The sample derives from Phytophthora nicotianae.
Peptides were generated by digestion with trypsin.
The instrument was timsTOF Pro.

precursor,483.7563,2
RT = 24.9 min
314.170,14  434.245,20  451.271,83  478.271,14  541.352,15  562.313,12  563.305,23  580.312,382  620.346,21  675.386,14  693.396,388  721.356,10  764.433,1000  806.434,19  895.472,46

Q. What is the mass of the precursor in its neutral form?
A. It comes to 965.498 Da, via (m/z − 1.00728) × 2.

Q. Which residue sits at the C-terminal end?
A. R = arginine.

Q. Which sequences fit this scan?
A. AMAIEYLR (very high)

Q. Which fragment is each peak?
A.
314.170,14[AIE internal]  434.245,20[y3-NH3+]  451.271,83[y3+]  478.271,14[none]  541.352,15[none]  562.313,12[none]  563.305,23[none]  580.312,382[y4+]  620.346,21[none]  675.386,14[y5-H2O+]  693.396,388[y5+]  721.356,10[none]  764.433,1000[y6+]  806.434,19[none]  895.472,46[y7+]